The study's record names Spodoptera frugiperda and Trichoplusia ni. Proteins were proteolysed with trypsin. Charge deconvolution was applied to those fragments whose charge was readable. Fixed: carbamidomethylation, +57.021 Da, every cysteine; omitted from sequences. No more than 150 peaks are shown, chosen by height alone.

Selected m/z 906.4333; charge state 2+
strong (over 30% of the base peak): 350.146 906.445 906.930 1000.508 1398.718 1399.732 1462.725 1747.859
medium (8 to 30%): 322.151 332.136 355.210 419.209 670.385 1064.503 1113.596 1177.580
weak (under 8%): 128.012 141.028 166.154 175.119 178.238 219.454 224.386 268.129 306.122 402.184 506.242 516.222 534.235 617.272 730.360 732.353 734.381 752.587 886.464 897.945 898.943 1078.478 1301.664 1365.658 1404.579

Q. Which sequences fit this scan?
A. [-17.0265]-QTHPSTINTDTTIPM[+15.9949]R (99%)

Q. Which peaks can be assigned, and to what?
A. y1 175.119, y2 322.151, b3-H2O 332.136, b3 350.146, y3-CH4SO 355.210, y3-NH3 402.184, y3 419.209, b5-H2O 516.222, b5 534.235, b6-H2O 617.272, y6-CH4SO 670.385, b7-H2O 730.360, y6 734.381, y8-CH4SO 886.464, y9-CH4SO 1000.508, y9 1064.503, b10 1078.478, y10-CH4SO 1113.596, y10 1177.580, y12-CH4SO 1301.664, y12 1365.658, y13-CH4SO 1398.718, y13-CH4SO isotope 1399.732, y13 1462.725